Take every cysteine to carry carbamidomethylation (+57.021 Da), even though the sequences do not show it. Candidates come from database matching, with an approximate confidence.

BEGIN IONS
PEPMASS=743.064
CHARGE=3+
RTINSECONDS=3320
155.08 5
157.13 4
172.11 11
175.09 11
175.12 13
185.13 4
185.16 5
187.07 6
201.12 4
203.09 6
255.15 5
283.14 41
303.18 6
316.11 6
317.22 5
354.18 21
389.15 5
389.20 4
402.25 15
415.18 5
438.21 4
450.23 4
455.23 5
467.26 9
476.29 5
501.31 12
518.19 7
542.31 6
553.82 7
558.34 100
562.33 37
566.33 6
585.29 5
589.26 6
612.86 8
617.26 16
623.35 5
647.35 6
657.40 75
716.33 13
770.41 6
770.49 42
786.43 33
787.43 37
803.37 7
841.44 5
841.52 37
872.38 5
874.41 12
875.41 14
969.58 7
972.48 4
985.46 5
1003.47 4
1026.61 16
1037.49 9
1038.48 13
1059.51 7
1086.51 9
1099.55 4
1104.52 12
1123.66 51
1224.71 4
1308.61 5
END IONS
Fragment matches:
155.08  internal PG
157.13  internal AL-CO
175.09  a2
175.12  y1
185.13  internal AL
187.07  internal GE
201.12  internal SL
203.09  b2
283.14  internal PGQ
303.18  y2
316.11  internal GEE
354.18  internal PGQA
389.15  b4
389.20  internal SSLT
402.25  y3
415.18  internal GEEV
467.26  internal PGQAL
501.31  y4
518.19  b5
553.82  y11-NH3^2
558.34  y5
562.33  y11^2
566.33  internal PGQALV
589.26  a6
612.86  y12^2
617.26  b6
657.40  y6
716.33  b7
770.49  y7
803.37  b8
841.52  y8
872.38  b9-H2O
969.58  y9
1003.47  b10
1026.61  y10
1086.51  b11-H2O
1104.52  b11
1123.66  y11
1224.71  y12
Best candidate: AMGEEVVSSLTPGQALVGVVQR
Chance of being right: 0.99
Modified residues: none
Chemical formula: C95H163N27O32S
Intensity explained: 75%
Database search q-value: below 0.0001
Species: Cupriavidus necator

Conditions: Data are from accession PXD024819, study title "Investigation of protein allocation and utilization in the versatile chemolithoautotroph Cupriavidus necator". Material from Cupriavidus necator H16 was analysed. The study asks how the chemolithoautotroph Cupriavidus necator H16 allocates its proteome across growth conditions. Cells were grown in chemostats limited by fructose, formate, succinate or ammonium, with the dilution (growth) rate raised stepwise from 0.05 to 0.25 per hour. Steady-state proteomes were quantified label-free and used to constrain a resource balance analysis model. The sample: strain: H16 (DSM 428); genome: GCA_000009285.2; material: whole cells; setting: chemostat steady state; medium: minimal medium, ammonium limitation (fructose carbon source); dilution rate: 0.20 per hour. Proteolysis: trypsin. Fragmentation: HCD; instrument: Q Exactive HF.